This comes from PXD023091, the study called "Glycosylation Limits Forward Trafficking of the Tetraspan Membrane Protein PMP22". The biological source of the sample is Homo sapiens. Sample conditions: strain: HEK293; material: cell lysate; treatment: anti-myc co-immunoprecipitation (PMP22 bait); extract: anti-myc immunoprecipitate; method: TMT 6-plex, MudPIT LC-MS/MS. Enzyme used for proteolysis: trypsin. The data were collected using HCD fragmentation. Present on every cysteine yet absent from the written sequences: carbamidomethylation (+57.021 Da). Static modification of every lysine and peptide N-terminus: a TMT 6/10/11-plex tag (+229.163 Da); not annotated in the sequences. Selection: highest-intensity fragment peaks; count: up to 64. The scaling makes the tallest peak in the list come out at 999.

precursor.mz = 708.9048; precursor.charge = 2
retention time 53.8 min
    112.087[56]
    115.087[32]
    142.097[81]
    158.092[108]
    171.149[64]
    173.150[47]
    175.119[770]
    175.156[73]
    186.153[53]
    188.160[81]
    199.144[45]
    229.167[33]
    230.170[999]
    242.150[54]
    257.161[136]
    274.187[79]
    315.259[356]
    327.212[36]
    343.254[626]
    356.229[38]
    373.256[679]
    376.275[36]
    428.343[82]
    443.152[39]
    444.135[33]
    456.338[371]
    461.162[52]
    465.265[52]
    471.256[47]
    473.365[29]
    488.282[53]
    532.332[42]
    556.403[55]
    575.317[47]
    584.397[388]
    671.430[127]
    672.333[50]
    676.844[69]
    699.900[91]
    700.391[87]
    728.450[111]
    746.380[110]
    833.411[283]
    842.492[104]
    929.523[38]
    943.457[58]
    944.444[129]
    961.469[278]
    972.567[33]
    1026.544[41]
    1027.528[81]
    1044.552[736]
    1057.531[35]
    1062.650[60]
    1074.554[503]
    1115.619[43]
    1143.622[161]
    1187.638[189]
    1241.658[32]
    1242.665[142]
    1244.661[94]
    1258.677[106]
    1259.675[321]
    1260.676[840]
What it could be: {"LLQSGNSDVVR": "99%"}
Mods: only the fixed ones | Molecular formula: C57[13C]4H106N17[15N]O20 | Monoisotopic mass: 1415.7935 Da | Precursor mass error: +1.1 ppm | Explained intensity: 76% | Measured neutral mass: 1415.795 Da | Stretches of unproven order: none
Ion assignments:
    112.087[56] = imm. R-NH3
    115.087[32] = unknown
    142.097[81] = unknown
    158.092[108] = y1-NH3
    171.149[64] = VV-CO internal
    173.150[47] = unknown
    175.119[770] = y1
    175.156[73] = unknown
    186.153[53] = unknown
    188.160[81] = unknown
    199.144[45] = VV internal
    229.167[33] = unknown
    230.170[999] = intact tag
    242.150[54] = LQ internal
    257.161[136] = y2-NH3
    274.187[79] = y2
    315.259[356] = a1
    327.212[36] = unknown
    343.254[626] = b1
    356.229[38] = y3-NH3
    373.256[679] = y3
    376.275[36] = unknown
    428.343[82] = a2
    443.152[39] = unknown
    444.135[33] = unknown
    456.338[371] = b2
    461.162[52] = unknown
    465.265[52] = unknown
    471.256[47] = y4-NH3
    473.365[29] = unknown
    488.282[53] = y4
    532.332[42] = unknown
    556.403[55] = a3
    575.317[47] = y5
    584.397[388] = b3
    671.430[127] = b4
    672.333[50] = y6-NH3
    676.844[69] = unknown
    699.900[91] = precursor-H2O++
    700.391[87] = precursor-NH3++
    728.450[111] = b5
    746.380[110] = y7
    833.411[283] = y8
    842.492[104] = b6
    929.523[38] = b7
    943.457[58] = y9-H2O
    944.444[129] = y9-NH3
    961.469[278] = y9
    972.567[33] = unknown
    1026.544[41] = b8-H2O
    1027.528[81] = b8-NH3
    1044.552[736] = b8
    1057.531[35] = y10-NH3
    1062.650[60] = unknown
    1074.554[503] = y10
    1115.619[43] = a9
    1143.622[161] = b9
    1187.638[189] = unknown
    1241.658[32] = unknown
    1242.665[142] = unknown
    1244.661[94] = unknown
    1258.677[106] = unknown
    1259.675[321] = unknown
    1260.676[840] = unknown